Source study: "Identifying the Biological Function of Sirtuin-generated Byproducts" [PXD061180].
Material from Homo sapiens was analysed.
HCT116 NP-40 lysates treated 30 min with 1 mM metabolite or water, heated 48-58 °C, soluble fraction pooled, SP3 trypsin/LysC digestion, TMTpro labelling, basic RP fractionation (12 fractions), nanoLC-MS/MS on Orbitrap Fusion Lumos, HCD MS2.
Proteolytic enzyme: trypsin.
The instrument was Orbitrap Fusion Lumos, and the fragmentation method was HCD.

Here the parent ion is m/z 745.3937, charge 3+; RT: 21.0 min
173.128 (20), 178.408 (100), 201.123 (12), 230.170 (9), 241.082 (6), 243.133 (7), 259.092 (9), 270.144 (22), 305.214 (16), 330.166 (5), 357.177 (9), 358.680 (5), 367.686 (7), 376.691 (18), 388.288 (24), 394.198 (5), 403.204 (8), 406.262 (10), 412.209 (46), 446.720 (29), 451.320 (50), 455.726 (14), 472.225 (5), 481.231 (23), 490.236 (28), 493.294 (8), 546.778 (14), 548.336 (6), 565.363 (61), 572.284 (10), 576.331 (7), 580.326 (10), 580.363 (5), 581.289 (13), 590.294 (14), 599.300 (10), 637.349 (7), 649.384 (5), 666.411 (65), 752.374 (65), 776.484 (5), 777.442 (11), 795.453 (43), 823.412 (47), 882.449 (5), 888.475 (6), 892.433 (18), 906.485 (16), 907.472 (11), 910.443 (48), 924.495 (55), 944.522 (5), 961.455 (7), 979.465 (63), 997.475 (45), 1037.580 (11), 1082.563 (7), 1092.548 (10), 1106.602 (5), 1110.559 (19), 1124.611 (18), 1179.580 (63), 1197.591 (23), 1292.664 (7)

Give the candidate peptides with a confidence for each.
[TMTpro]-TSSGDASSLSIEETNK[TMTpro] (prob. 0.99)

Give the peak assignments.
173.13 -> internal SL-CO; 201.12 -> internal SL; 241.08 -> internal EE-H2O; 243.13 -> internal IE; 259.09 -> internal EE; 305.21 -> intact tag; 330.17 -> internal SIE; 406.26 -> b1; 451.32 -> y1; 493.29 -> b2; 548.34 -> y2-NH3; 565.36 -> y2; 580.33 -> b3; 637.35 -> b4; 649.38 -> y3-NH3; 666.41 -> y3; 752.37 -> b5; 777.44 -> y4-H2O; 795.45 -> y4; 823.41 -> b6; 882.45 -> a7; 892.43 -> b7-H2O; 906.49 -> y5-H2O; 907.47 -> y5-NH3; 910.44 -> b7; 924.50 -> y5; 979.47 -> b8-H2O; 997.48 -> b8; 1037.58 -> y6; 1082.56 -> a9; 1092.55 -> b9-H2O; 1106.60 -> y7-H2O; 1110.56 -> b9; 1124.61 -> y7; 1179.58 -> b10-H2O; 1197.59 -> b10; 1292.66 -> b11-H2O

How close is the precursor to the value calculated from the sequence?
The mass error is +1.0 ppm, as the calculated m/z is 745.3930.

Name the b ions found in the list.
b1, b2, b3, b4, b5, b6, b7, b8, b9 and b10.

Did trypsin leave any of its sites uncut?
Missed cleavages: none.